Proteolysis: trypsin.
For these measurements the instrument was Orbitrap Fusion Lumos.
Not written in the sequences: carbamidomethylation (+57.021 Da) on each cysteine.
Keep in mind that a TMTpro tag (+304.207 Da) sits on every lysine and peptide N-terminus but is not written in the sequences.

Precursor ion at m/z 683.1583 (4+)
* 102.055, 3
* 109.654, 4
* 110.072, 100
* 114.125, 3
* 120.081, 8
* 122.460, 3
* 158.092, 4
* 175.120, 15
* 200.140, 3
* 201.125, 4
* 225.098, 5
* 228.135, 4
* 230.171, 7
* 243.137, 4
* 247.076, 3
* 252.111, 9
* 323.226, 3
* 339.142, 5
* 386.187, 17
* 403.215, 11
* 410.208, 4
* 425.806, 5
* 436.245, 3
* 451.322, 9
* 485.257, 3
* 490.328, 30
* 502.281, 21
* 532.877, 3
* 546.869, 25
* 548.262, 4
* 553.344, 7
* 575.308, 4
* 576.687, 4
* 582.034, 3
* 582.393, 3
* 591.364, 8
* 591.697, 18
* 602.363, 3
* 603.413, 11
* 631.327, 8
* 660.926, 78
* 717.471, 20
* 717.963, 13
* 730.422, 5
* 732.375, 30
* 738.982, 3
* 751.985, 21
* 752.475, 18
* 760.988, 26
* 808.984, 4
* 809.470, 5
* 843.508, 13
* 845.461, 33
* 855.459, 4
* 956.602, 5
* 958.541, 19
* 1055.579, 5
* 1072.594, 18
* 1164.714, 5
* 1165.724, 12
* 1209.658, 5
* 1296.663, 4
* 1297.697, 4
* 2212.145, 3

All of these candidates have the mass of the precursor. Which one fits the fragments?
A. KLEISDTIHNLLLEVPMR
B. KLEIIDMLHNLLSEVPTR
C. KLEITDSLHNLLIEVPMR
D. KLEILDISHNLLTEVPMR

The answer is D. Matches (b and y ions) = 7 for A, 6 for B, 7 for C and 19 for D.

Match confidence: 0.99
Peak identities:
immonium E: 102.06
immonium H: 110.07
y1-NH3: 158.09
y1: 175.12
int(NL-CO): 200.14
int(IS): 201.13
int(SH): 225.10
int(NL): 228.14
int(LE): 243.14
int(HN): 252.11
int(SHN): 339.14
y3-NH3: 386.19
y3: 403.22
b2^2: 425.81
y4-NH3: 485.26
b3^2: 490.33
y4: 502.28
b4^2: 546.87
b9^3: 553.34
b10^3: 591.36
b5^2: 603.41
y5: 631.33
b6^2: 660.93
b7^2: 717.47
y6: 732.38
b8-H2O^2: 751.99
b8-NH3^2: 752.48
b8^2: 760.99
y7: 845.46
y8: 958.54
y9: 1072.59
y10: 1209.66
y11: 1296.66